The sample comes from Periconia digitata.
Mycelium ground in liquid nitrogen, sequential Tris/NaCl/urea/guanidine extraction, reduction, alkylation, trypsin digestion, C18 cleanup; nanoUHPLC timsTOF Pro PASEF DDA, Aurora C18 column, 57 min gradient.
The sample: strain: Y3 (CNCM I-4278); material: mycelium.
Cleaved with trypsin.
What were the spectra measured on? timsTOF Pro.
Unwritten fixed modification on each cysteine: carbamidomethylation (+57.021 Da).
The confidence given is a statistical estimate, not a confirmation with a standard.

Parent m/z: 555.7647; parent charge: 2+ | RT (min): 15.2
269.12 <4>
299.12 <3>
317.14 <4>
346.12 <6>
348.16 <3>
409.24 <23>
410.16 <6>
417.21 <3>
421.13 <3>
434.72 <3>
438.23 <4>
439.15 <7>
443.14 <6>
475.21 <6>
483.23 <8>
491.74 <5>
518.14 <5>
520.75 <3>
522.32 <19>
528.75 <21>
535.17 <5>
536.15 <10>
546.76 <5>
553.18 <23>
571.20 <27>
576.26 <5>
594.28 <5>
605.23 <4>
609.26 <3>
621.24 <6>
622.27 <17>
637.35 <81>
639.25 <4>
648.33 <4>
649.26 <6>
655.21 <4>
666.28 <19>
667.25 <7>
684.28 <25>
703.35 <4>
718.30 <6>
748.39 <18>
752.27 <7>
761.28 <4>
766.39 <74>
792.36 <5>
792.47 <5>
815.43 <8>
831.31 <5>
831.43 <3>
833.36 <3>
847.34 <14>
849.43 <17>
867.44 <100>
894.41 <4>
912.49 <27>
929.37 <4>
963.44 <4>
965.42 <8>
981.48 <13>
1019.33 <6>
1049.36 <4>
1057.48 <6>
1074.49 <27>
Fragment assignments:
  409.24 y3 +YVK
  522.32 y4 +L
  637.35 y5 +D
  766.39 y6 +E
  867.44 y7 +T
  981.48 y8 +N
  748.39 y6-H2O
  849.43 y7-H2O
  571.20 b5-H2O
  684.28 b6-H2O
  847.34 b7-H2O
  317.14 a3
  546.76 precursor-H2O++
  346.12 internal TED
Best hit: ENTEDLYVK
Reliability: secure
Molecular formula: C48H75N11O19
Monoisotopic mass: 1109.5241 Da
Matched intensity: 55%
Protein match: homoisocitrate dehydrogenase (PDIGIT_LOCUS9280, A0A9W4UGQ5)
Position in protein: 126-134
Species: Periconia digitata
Order not fixed by the main ion series: Y7-K9